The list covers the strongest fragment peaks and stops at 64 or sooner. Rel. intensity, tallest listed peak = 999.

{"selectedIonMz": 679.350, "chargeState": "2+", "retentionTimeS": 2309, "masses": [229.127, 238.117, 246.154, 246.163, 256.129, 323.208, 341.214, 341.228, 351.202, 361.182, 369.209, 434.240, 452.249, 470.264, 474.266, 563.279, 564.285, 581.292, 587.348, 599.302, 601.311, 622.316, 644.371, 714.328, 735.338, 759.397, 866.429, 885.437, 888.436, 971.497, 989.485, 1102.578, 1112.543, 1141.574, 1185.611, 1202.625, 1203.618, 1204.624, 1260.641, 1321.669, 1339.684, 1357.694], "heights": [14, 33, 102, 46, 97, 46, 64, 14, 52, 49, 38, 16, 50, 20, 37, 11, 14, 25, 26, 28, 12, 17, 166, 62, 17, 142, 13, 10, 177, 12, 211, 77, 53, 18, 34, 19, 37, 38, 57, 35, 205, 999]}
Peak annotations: 246.15 is y2+; 361.18 is y3+; 474.27 is y4+; 587.35 is y5+; 644.37 is y6+; 759.40 is y7+; 888.44 is y8+; 989.49 is y9+; 1102.58 is y10+; 1203.62 is y11+; 1260.64 is y12+; 256.13 is b3+; 369.21 is b4+; 470.26 is b5+; 599.30 is b6+; 714.33 is b7+; 1112.54 is b11+; 229.13 is y2-NH3+; 1185.61 is y11-H2O+; 622.32 is y12-NH3++; 238.12 is b3-H2O+; 351.20 is b4-H2O+; 452.25 is b5-H2O+; 581.29 is b6-H2O+; 866.43 is b9-H2O+; 341.21 is a4+; 1357.69 is p+; 1204.62 is y11+ isotope
Peptide call: PGTLTEDGLLDAR (almost certain)
Molecular formula: C57H96N16O22 | Calculated mass: 1356.6885 Da | Intensity explained: 85% | Backbone bonds with an ion: 11 of 12 | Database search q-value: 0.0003 | Source protein: DNA mismatch repair protein MutS (mutS, Q9AC54) | Position in protein: 129-141 | Neutral mass: 1356.685 Da | Cleavage: one end was not made by the enzyme | Order not fixed by the main ion series: A12-R13

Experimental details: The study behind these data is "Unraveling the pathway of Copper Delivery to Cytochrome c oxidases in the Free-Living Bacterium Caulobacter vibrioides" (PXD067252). Species: Caulobacter vibrioides NA1000. Recorded for this sample: strain: NA1000; material: whole cells. enzyme=trypsin. The mass spectrometer used for acquisition was timsTOF Pro.